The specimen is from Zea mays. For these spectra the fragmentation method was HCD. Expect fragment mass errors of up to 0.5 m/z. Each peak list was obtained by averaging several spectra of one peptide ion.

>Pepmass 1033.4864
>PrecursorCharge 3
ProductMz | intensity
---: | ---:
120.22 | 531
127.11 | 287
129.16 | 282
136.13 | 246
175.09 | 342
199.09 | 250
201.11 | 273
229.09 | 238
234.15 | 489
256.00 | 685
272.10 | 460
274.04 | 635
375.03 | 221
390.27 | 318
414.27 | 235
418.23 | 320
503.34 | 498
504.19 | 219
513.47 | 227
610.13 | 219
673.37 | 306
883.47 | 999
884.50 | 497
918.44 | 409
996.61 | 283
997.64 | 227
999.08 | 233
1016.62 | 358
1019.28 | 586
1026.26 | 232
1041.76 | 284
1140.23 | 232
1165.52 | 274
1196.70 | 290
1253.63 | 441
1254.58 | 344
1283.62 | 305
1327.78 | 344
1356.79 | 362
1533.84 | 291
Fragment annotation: 234.15: y2, 418.23: y4, 918.44: y10, 1253.63: y13, 1016.62: y20 2+, 1356.79: y26 2+, 274.04: b3, 129.16: y1-H2O, 127.11: b2-H2O, 256.00: b3-H2O, 1283.62: b12-H2O, 1196.70: b23-H2O 2+, 120.22: immonium F, 1254.58: y13 M+1
Likeliest peptide: GSEIGDFLTM(ox)HPGVN(deam)C(cam)ISFTGGDTGIAISK
Certainty: 90%
Chemical formula: C133H208N34O47S2; Backbone bonds with an ion: 7 of 29; Source protein: NADP-dependent glyceraldehyde-3-phosphate dehydrogenase (GPN1, Q43272); Order not shown by the fragments: G1-E3, G5-M10, H11-I17, S18-T20, G21-I26, A27-I28, S29-K30